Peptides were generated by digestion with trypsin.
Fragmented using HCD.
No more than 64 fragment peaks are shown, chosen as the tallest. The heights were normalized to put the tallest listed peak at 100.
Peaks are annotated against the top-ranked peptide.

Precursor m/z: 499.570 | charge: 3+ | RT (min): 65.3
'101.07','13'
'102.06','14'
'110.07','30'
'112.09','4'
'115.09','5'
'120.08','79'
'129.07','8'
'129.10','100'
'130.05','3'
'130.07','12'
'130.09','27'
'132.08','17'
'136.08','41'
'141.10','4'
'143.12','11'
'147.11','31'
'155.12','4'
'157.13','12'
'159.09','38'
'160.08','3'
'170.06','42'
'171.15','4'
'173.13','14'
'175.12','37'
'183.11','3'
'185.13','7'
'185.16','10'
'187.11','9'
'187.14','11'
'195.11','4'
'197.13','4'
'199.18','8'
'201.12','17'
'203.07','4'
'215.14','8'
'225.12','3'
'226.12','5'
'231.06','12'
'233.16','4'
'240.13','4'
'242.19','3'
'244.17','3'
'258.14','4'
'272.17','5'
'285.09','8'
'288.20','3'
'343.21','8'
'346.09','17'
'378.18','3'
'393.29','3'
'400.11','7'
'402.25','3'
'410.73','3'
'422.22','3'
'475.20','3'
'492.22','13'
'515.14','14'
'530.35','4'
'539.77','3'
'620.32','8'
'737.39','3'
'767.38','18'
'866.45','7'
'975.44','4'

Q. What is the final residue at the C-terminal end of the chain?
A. Lysine (K)

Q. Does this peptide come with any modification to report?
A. Yes. Present: carbamidomethylation on C10.

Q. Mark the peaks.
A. 120.08 (Imm-F) | 129.10 (y(1)-H2O) | 130.09 (y(1)-NH3) | 147.11 (y(1)) | 159.09 (Imm-W) | 201.12 (y(2)-NH3) | 346.09 (DDD internal) | 378.18 (y(3)) | 475.20 (y(4)-NH3) | 492.22 (y(4)) | 620.32 (y(5)) | 767.38 (y(6)) | 866.45 (y(7))

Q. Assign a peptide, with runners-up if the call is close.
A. {"WDDDVVFKNC(+57.02)AK": "very likely, 90%"}